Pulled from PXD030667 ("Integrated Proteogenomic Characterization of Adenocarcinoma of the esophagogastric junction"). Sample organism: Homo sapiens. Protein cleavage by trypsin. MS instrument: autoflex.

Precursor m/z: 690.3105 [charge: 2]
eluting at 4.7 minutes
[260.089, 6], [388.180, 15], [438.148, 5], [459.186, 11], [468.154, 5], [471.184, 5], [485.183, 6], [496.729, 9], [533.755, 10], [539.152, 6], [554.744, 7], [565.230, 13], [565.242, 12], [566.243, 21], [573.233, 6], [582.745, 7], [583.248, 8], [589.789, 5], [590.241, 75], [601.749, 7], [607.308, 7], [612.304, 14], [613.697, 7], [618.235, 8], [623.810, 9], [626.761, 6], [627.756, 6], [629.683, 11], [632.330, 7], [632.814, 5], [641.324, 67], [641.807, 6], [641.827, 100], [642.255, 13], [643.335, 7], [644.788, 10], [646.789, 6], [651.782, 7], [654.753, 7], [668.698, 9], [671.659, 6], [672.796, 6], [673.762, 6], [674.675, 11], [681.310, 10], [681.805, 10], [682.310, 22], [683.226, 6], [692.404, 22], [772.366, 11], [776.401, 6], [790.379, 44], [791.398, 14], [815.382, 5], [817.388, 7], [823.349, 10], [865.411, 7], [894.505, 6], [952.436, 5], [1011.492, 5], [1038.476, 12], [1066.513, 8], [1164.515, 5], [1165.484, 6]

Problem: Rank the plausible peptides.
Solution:
1) SKGDSDPKPGS(ph)PK, 99%

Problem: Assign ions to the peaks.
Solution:
641.827 → p-98(2+) isotope
590.241 → b6
641.324 → p-98(2+)
790.379 → y7
692.404 → y7-98
388.180 → b4
565.242 → y5
1038.476 → b11-98
772.366 → y7-18
681.805 → p-17(2+)
533.755 → y11-98(2+)
681.310 → p-18(2+)
496.729 → y9(2+)
1066.513 → y11-98
583.248 → y11(2+) isotope
582.745 → y11(2+)
646.789 → y12(2+)
952.436 → b10-17
815.382 → b8
1164.515 → y11

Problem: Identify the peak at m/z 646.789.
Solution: The signal at m/z 646.789 corresponds to y12(2+), namely the last 12 residues (KGDSDPKPGSPK), charge 2+.

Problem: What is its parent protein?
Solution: PHD finger protein 20 (PHF20, Q9BVI0), residues 892 to 904.